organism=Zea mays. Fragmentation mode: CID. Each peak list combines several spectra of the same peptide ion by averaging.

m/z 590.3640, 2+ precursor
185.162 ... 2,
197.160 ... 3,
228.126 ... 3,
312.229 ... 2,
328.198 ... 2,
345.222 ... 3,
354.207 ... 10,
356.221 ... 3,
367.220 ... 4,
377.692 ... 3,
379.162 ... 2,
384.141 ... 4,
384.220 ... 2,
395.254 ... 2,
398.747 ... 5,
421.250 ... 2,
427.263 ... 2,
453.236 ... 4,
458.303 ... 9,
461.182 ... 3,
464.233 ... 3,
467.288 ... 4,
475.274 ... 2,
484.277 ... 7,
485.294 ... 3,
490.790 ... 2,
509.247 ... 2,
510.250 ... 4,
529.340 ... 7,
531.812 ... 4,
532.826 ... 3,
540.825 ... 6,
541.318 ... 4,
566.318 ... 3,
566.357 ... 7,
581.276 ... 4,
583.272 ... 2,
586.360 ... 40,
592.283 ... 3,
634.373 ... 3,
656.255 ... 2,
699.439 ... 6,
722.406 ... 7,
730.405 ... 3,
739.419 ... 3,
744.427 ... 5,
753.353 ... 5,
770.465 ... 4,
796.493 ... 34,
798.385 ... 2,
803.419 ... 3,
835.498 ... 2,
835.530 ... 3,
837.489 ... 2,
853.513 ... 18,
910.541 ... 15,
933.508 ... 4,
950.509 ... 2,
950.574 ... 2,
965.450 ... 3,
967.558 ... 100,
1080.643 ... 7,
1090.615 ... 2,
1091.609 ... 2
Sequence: VLGGGPLGAIIGR 99%
PTMs: none | Formula: C53H94N16O14 | Monoisotopic mass: 1178.7135 Da | Explained intensity: 67% | Bonds covered: 10 of 12 | Stretches of unproven order: I11-R13
Interpreted peaks:
345.222: y3
458.303: y4
529.340: y5
586.360: y6
699.439: y7
796.493: y8
398.747: y8^2
853.513: y9
427.263: y9^2
910.541: y10
967.558: y11
484.277: y11^2
1080.643: y12
540.825: y12^2
384.220: b5
722.406: b9
835.498: b10
328.198: y3-17
185.162: a2
356.221: a5
541.318: y12^2 13C